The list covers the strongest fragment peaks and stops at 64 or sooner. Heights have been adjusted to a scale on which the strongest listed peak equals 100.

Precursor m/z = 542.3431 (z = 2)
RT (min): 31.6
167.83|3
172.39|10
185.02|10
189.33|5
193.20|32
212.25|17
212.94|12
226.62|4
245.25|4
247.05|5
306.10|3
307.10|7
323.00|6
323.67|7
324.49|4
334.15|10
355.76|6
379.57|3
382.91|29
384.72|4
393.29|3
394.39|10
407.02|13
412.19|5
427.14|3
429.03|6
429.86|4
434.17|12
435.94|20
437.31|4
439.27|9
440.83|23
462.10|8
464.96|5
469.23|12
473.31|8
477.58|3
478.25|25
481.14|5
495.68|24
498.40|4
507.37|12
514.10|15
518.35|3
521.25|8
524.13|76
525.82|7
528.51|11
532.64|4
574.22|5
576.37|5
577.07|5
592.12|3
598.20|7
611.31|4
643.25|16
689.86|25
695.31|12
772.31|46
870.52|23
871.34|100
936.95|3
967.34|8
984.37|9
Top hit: VIVEGINIVK
Estimated confidence: very strong, 99%
Also possible: none close
Molecular formula: C50H90N12O14; Explained intensity: 26%; Protein: Large ribosomal subunit protein uL24 (rplX, A0A2T5IP82); Species: Trichococcus patagoniensis; Measured neutral mass: 1082.672 Da; Order not fixed by the main ion series: G5-I6, N7-K10
Annotated peaks: y8 871.34, y7 772.31, y6 643.25, b2 212.94, a2 185.02, y9 984.37, y9-NH3 967.34, b6 611.31

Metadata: The sample material stems from Trichococcus patagoniensis. Cells lysed by French press; 40 µg protein run briefly on SDS gel, Coomassie stained, reduced and carbamidomethylated, cut into 4 slices, in-gel trypsin digestion; nanoLC–LTQ-Orbitrap XL MS/MS. Experimental condition: strain: DSM 18806T; material: cells; treatment: growth at 30 °C; extract: French press lysate, in-gel tryptic digest; fraction: gel slice d. The protein sample was treated with trypsin for digestion. The method of fragmentation was CID. Expect fragment mass errors of up to 0.5 m/z.